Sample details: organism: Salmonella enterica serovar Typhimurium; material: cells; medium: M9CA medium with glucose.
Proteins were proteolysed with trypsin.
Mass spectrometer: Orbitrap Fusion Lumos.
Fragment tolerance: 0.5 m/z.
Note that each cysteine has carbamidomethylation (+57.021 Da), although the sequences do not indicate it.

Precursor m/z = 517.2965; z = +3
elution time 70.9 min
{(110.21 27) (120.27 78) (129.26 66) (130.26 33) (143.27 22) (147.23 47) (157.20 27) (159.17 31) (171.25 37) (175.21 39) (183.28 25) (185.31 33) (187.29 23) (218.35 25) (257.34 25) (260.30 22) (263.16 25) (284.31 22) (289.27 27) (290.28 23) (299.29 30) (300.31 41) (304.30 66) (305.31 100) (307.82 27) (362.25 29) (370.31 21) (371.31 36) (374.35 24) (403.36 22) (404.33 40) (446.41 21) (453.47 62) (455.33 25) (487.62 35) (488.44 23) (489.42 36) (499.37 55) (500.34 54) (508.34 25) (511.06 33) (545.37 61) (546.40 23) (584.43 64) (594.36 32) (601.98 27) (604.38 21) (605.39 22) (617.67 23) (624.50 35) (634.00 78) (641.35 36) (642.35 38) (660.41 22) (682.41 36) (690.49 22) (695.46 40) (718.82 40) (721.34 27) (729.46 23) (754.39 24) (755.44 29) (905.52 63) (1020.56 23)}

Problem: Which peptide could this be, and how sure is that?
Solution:
* LGIVM[Oxidation]DPIAHINIK, almost certain

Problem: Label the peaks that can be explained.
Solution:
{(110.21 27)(H immonium) (120.27 78)(?) (129.26 66)(?) (130.26 33)(?) (143.27 22)(?) (147.23 47)(y1) (157.20 27)(?) (159.17 31)(?) (171.25 37)(b2) (175.21 39)(?) (183.28 25)(?) (185.31 33)(?) (187.29 23)(?) (218.35 25)(?) (257.34 25)(?) (260.30 22)(y2) (263.16 25)(?) (284.31 22)(b3) (289.27 27)(?) (290.28 23)(?) (299.29 30)(?) (300.31 41)(?) (304.30 66)(?) (305.31 100)(?) (307.82 27)(?) (362.25 29)(?) (370.31 21)(?) (371.31 36)(?) (374.35 24)(y3) (403.36 22)(?) (404.33 40)(?) (446.41 21)(?) (453.47 62)(y8++) (455.33 25)(?) (487.62 35)(?) (488.44 23)(?) (489.42 36)(?) (499.37 55)(?) (500.34 54)(?) (508.34 25)(?) (511.06 33)(y9++) (545.37 61)(?) (546.40 23)(?) (584.43 64)(y10++) (594.36 32)(?) (601.98 27)(?) (604.38 21)(?) (605.39 22)(?) (617.67 23)(?) (624.50 35)(y5) (634.00 78)(y11++) (641.35 36)(?) (642.35 38)(?) (660.41 22)(?) (682.41 36)(?) (690.49 22)(y12++) (695.46 40)(y6) (718.82 40)(y13++) (721.34 27)(?) (729.46 23)(?) (754.39 24)(?) (755.44 29)(?) (905.52 63)(y8) (1020.56 23)(y9)}

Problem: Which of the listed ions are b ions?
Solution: b2 and b3.

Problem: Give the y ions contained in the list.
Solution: y1, y2, y3, y5, y6, y8, y9, y10, y11, y12 and y13.

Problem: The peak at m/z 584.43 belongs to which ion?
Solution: The ion y10++ gives the peak at m/z 584.43; it corresponds to the last 10 residues (MDPIAHINIK), charge 2+.